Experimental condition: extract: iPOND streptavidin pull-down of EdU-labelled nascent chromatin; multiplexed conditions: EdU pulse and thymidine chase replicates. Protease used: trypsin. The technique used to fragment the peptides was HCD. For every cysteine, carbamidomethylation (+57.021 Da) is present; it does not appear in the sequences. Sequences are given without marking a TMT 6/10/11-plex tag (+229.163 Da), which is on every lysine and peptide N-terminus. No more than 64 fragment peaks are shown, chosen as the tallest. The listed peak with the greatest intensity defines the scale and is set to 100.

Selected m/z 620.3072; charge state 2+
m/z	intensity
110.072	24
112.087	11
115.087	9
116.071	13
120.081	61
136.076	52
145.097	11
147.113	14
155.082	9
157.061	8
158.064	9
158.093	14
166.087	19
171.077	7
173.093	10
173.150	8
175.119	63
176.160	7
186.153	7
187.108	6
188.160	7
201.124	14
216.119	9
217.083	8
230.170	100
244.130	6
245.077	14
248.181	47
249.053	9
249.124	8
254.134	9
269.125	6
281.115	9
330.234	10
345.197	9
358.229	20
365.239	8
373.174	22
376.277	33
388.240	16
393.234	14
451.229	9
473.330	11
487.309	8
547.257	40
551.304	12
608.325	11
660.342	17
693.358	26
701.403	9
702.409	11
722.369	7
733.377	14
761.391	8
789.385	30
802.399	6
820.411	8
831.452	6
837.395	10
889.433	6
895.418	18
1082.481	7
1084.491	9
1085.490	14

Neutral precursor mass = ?
A neutral mass of 1238.600 Da follows from (m/z − 1.00728) × 2.

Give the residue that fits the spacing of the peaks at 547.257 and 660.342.
The spacing comes out at 113.085. That corresponds to leucine or isoleucine (L/I), residue mass 113.084.

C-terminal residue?
Residue: arginine (R).

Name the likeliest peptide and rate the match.
DSDLEFER 95%

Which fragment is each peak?
imm R-NH3 at 112.087; imm F at 120.081; y1-NH3 at 158.093; y1 at 175.119; whole tag at 230.170; b1 at 345.197; y3 at 451.229; b3 at 547.257; b4 at 660.342; y5 at 693.358; a5 at 761.391; b5 at 789.385; y7 at 895.418

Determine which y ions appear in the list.
y1, y3, y5 and y7.

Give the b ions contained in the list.
b1, b3, b4 and b5.

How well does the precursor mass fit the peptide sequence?
Since the calculated m/z is 620.3064, the error works out to +1.3 ppm.